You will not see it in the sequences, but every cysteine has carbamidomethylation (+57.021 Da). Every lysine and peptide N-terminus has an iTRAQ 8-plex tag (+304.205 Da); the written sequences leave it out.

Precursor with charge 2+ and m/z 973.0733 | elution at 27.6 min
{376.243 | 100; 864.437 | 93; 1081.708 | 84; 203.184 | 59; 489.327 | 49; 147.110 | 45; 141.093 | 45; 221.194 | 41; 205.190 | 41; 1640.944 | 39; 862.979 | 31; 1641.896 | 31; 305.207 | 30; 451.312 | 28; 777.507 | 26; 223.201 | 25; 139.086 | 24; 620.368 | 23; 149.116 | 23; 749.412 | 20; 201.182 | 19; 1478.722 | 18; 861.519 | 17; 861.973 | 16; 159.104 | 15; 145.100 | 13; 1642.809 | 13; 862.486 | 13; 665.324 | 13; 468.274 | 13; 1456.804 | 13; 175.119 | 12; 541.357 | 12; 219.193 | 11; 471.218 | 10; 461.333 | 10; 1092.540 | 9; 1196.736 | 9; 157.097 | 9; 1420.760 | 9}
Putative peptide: ALMEDPTKK 0.99
Modifications: only the fixed ones | Molecular formula: C65[13C]21H149N20[15N]3O24S | Theoretical neutral mass: 1944.1482 Da | Precursor mass error: -8.3 ppm | Intensity explained: 40% | Backbone bonds with an ion: 6 of 8 | Protein: Alpha-mannosidase (C7M84_021358, A0A3R7QZR3) | Organism: Penaeus vannamei | Observed mass: 1944.132 Da | Order not fixed by the main ion series: P6-K8
Ions assigned:
376.243,b1
864.437,b5
1081.708,y4
489.327,b2
451.312,y1
620.368,b3
749.412,b4
1456.804,y7
541.357,y4++
461.333,a2
1196.736,y5

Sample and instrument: The specimen is from Penaeus vannamei. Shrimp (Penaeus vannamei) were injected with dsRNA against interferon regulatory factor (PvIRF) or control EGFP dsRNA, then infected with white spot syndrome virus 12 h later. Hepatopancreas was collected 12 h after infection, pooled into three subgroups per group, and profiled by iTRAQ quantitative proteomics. Recorded for this sample: material: hepatopancreas; treatment: white spot syndrome virus infection; time: 12 h post infection. Proteolytic enzyme: trypsin. Analysis was carried out on Q Exactive HF.